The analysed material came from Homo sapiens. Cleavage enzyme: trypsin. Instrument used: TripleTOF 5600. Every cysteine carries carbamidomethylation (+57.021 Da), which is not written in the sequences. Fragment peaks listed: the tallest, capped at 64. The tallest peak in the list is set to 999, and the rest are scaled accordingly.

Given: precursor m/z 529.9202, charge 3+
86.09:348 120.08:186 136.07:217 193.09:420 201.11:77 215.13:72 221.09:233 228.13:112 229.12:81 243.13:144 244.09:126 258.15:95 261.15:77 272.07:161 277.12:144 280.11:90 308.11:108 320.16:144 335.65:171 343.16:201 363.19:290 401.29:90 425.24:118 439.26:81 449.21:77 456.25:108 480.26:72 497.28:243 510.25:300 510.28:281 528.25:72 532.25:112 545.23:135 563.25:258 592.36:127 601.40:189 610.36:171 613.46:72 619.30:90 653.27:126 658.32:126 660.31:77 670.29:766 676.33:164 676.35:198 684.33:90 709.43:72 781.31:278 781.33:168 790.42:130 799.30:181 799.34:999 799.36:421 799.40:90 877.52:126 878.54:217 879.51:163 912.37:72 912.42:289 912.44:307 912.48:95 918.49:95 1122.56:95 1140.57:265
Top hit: GYVQDLLECFSEK
ID confidence: 99%
Mods: only the fixed ones; Intensity explained: 46%; Backbone bonds with an ion: 8 of 12; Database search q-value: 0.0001; From protein: PAX3- and PAX7-binding protein 1 (PAXBP1, Q9Y5B6); Protein positions: 449-461; Order taken from the database: G1-Y2, Q4-D5, S11-K13
Fragment annotation: 193.09 [a_2], 221.09 [b_2], 258.15 [y_2-H2O], 280.11 [int CF-CO], 308.11 [int CF], 320.16 [b_3], 335.65 [y_5^2], 343.16 [int VQD], 363.19 [y_3], 456.25 [int VQDL], 510.25 [y_4], 545.23 [b_5-H2O], 563.25 [b_5], 653.27 [y_5-NH3], 658.32 [b_6-H2O], 670.29 [y_5], 676.33 [b_6], 684.33 [y_11^2], 781.31 [y_6-H2O], 799.34 [y_6], 912.42 [y_7]